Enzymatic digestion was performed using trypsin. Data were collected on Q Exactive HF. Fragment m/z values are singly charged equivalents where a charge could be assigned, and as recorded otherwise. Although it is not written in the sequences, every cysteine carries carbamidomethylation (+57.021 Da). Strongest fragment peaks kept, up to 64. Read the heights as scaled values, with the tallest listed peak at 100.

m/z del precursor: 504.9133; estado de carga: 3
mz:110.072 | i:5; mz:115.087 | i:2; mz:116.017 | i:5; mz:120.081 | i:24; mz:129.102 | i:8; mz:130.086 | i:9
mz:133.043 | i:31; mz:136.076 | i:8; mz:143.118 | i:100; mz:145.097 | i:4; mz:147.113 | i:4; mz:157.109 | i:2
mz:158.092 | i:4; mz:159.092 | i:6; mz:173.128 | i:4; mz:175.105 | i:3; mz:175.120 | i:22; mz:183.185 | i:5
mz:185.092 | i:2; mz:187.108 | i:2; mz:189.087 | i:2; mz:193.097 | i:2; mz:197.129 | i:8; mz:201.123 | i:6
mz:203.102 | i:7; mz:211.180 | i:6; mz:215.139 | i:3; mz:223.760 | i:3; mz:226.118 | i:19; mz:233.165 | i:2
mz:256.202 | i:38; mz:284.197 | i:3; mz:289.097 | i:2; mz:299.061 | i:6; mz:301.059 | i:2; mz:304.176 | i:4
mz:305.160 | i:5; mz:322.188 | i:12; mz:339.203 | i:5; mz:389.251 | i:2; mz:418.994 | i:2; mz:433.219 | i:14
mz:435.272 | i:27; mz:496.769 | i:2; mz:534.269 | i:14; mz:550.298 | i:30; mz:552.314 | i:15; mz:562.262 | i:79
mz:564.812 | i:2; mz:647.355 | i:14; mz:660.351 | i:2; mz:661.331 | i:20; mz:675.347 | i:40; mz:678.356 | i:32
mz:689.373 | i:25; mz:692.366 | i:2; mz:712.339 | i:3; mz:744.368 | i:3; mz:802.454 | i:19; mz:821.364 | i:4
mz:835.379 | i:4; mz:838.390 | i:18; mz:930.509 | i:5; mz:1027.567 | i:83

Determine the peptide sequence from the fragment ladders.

The precursor m/z of 504.9133 at charge 3+ translates to a neutral mass of 1511.718 Da.

Take water plus a proton (19.018) as the start and read the y series from the C-terminus:
y1 175.120: +156.102 = R
y2 322.188: +147.068 = F
y3 435.272: +113.084 = L/I
y4 550.298: +115.026 = D
y5 678.356: +128.058 = Q
y6 838.390: +160.034 = C(+57.02)
MH+ - last y ion: 674.34 = a stretch of undetermined residues

Here is the b series, read from the N-terminus and starting from a proton (1.007):
b2 304.176: +303.169 = a gap consistent with F + R
b3 433.219: +129.043 = E
b4 562.262: +129.043 = E
b5 675.347: +113.085 = L/I
b6 835.379: +160.032 = C(+57.02)

From these steps alone: [gap 303.169]EELCQDLFR. L is written for L/I.

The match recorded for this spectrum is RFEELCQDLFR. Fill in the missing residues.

303.169: RF, 303.170 by calculation
The whole peptide comes to 1511.719 Da, against 1511.718 measured.

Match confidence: very high, 99%
Marked peaks: 175.120 [y(1)], 322.188 [y(2)], 435.272 [y(3)], 550.298 [y(4)], 678.356 [y(5)], 838.390 [y(6)], 304.176 [b(2)], 433.219 [b(3)], 562.262 [b(4)], 675.347 [b(5)], 835.379 [b(6)], 157.109 [y(1)-H2O], 158.092 [y(1)-NH3], 305.160 [y(2)-NH3], 660.351 [y(5)-H2O], 661.331 [y(5)-NH3], 821.364 [y(6)-NH3], 534.269 [a(4)], 647.355 [a(5)], 289.097 [CQ internal], 120.081 [imm F], 133.043 [imm C(cam)]